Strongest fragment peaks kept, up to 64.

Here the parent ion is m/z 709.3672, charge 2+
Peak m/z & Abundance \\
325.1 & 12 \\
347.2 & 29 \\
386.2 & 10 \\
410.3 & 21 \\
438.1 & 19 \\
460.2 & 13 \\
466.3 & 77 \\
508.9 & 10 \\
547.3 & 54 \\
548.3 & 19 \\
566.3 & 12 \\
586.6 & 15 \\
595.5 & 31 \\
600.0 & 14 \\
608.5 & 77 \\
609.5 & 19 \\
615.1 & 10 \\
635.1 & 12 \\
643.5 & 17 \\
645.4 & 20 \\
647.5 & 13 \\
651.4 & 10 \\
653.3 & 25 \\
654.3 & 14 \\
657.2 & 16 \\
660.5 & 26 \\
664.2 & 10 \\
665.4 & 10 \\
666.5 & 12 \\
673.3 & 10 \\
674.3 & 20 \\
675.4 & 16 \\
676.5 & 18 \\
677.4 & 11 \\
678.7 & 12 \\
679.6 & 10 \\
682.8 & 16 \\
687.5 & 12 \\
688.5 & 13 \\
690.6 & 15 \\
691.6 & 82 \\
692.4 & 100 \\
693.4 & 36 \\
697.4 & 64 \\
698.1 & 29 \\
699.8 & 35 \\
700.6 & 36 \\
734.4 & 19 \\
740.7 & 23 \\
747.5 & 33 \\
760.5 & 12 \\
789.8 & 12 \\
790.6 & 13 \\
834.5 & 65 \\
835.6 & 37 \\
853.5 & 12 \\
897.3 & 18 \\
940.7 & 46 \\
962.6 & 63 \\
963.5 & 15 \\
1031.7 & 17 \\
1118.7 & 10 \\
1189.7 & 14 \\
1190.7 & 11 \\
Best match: EVGGIQSSISIDGR
How sure: 99%
Modified residues: none | Calculated monoisotopic mass: 1416.7209 Da | Matched intensity: 30% | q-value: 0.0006 | Source protein: glutamine synthetase (glnA, A0AAX3H3C9) | Residues: 235-248
Interpreted peaks: {"834.5": "y8", "962.6": "y9", "547.3": "y5", "835.6": "y8 isotope", "700.6": "precursor-H2O++", "747.5": "y7", "595.5": "y12++", "347.2": "y3", "660.5": "y6", "548.3": "y5 isotope", "963.5": "y9 isotope", "1189.7": "y12", "460.2": "y4", "853.5": "b9-H2O", "325.1": "b4-H2O", "566.3": "b6-H2O", "1190.7": "y12 isotope"}

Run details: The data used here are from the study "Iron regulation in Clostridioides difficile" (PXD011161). The biological material was derived from Clostridioides difficile 050-P50-2011. Experimental condition: material: cells (cytoplasmic proteome); genotype: wild type; treatment: high iron; dose: 15 µM iron; time: exponential growth phase; medium: Clostridium difficile minimal medium (CDMM). Protease used: trypsin. The instrument in this experiment was LTQ Orbitrap Elite; ions were fragmented by CID. Fragments were measured at unit resolution, so match them within 0.5 m/z.